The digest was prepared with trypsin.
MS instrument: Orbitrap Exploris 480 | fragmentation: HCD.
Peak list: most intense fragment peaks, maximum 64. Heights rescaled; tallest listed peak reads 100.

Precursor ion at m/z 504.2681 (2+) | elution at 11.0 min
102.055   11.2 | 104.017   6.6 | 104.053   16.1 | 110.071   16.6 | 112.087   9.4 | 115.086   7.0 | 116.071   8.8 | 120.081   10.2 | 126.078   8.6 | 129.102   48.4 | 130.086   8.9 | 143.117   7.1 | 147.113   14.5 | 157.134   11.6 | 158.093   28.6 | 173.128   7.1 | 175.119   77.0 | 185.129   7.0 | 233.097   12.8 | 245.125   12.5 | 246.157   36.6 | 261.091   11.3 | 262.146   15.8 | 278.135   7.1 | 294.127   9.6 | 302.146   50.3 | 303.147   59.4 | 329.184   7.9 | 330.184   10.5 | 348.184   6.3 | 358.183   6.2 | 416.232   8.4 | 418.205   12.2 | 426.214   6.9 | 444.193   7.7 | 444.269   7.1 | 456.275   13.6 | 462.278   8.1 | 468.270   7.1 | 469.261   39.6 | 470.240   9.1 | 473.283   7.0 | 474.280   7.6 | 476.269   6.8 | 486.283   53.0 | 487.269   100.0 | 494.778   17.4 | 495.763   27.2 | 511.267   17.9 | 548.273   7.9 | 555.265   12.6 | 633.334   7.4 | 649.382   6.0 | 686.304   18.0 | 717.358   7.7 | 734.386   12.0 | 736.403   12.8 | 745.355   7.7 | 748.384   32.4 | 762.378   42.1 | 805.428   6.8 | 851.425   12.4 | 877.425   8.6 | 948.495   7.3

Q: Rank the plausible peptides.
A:
#1 RDYVVEAR | very high, 99%

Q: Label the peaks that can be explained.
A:
- immonium E, 102.06
- immonium R-NH3, 112.09
- y1-NH3, 158.09
- y1, 175.12
- y2, 246.16
- y7++, 426.21
- b5, 633.33
- a6, 734.39
- y6, 736.40
- b6-NH3, 745.36
- b6, 762.38
- y7, 851.43

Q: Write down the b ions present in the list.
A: b5 and b6.

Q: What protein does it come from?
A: Two component regulator propeller domain protein (Amuc_0371, B2UN98), residues 576 to 583.